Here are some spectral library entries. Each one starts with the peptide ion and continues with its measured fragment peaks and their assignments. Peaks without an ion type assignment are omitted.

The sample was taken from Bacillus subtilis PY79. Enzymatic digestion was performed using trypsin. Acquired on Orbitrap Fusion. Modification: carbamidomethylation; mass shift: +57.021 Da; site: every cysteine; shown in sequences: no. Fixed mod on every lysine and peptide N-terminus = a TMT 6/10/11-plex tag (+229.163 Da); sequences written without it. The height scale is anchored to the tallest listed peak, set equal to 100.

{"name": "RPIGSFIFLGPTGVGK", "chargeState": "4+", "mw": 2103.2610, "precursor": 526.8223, "mz": [1147.684,1000.616,1317.789,433.299,972.622,887.532,1260.766,1119.689,589.389,120.081,859.538,376.277,690.437,230.171,532.367,1232.773,238.119,787.485,155.082,171.113,1497.880,740.462,256.130], "intensity": [100,70,63,54,31,31,30,21,20,15,14,10,10,10,9,8,6,5,3,3,3,3,2], "annotation": ["b8","b7","b10","y2","a7","b6","b9","a8","y4","imm F","a6","y1","y5","intact tag","y3","a9","internal-GPT-H2O","y6","internal-GP","internal-IG","b12-H2O","b5","internal-GPT"]}
P(correct): 99%

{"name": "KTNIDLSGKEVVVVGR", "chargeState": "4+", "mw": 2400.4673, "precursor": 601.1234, "mz": [2401.483,1030.630,1774.074,1371.858,230.171,2071.280,1486.886,802.520,1258.771,175.119,1599.965,774.526,628.416,757.461,572.360,559.434], "intensity": [100,11,9,8,5,5,5,4,2,2,2,2,1,1,1,1], "annotation": ["p","b5","b10","y11","intact tag","b13","y12","b3","y10","y1","y13","a3","y6","y7","b6++","a1"]}
P(correct): 99%

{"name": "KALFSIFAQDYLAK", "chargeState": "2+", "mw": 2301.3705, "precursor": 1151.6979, "mz": [230.171,587.431,723.463,376.277,447.314,1005.652,658.468,771.552,918.622,560.398,1118.737,559.435,890.627,966.553,1579.932,790.471,977.661,630.470,1265.806,1037.592,1090.741,743.559,633.407,136.076], "intensity": [100,54,46,42,34,30,28,26,26,19,18,17,15,15,14,14,13,12,11,11,11,10,9,6], "annotation": ["intact tag","b1","y4","y1","y2","b5","b2","b3","b4","y3","b6","a1","a4","y6","b10","b10++","a5","a2","b7","y7","a6","a3","b7++","imm Y"]}
P(correct): 99%

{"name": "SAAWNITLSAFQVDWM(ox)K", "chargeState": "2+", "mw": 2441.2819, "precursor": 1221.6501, "mz": [759.402,459.278,230.171,388.240,872.485,645.396,459.314,617.363,376.277,317.203,645.353,431.283,973.534,731.407,844.493,955.522,360.246,859.487,1173.646,289.208,1086.619,1292.688,987.543,159.092,709.390,1205.648,1068.613,370.231,301.131,276.135], "intensity": [100,72,55,47,38,34,30,29,28,28,25,23,23,16,16,15,14,11,11,8,7,7,6,6,5,5,4,4,4,4], "annotation": ["b5","b3","intact tag","b2","b6","y3-CH4SO","y2-CH4SO","a4","y1","b1","b4","a3","b7","a5","a6","b7-H2O","a2","y5-CH4SO","b9","a1","b8","y9-CH4SO","y6-CH4SO","imm W","y3","y8-CH4SO","b8-H2O","b2-H2O","internal-WN","internal-FQ"]}
P(correct): 99%

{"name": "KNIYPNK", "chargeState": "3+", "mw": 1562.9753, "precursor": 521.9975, "mz": [230.171,1563.981,786.564,587.374,376.277,814.560,701.474,949.628,977.620,750.438,673.478,490.320,587.429,559.434,136.076], "intensity": [100,96,95,68,57,52,50,38,36,21,17,16,12,10,10], "annotation": ["intact tag","p","a3","y3","y1","b3","b2","a4","b4","y4","a2","y2","b1","a1","imm Y"]}
P(correct): 99%